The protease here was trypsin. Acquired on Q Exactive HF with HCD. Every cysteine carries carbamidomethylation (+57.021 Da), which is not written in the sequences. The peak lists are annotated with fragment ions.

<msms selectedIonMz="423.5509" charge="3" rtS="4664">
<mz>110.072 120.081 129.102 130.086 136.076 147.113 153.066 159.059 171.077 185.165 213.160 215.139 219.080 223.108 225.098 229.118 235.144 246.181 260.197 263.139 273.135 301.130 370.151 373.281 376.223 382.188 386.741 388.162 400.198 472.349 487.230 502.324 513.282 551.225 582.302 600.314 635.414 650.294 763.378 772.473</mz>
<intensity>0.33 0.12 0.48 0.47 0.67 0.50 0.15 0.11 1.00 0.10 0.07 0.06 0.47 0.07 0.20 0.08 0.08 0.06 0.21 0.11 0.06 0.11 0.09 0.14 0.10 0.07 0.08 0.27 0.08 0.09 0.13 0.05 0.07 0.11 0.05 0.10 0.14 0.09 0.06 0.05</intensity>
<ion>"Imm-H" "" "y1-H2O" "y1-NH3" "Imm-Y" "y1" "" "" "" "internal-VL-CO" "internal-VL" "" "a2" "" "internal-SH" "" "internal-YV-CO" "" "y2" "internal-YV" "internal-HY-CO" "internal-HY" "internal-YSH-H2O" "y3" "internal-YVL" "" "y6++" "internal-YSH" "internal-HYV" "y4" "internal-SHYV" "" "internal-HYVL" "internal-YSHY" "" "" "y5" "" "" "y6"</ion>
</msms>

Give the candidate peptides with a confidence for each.
- DMYSHYVLLK, very high

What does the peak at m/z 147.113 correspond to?
That peak, m/z 147.113, is y1: the last residue (K), charge 1+.

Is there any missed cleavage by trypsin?
There are none.

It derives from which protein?
Mid1-interacting protein 1 (Mid1ip1, Q9CQ20), residues 85 to 94.

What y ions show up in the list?
y1, y2, y3, y4, y5 and y6.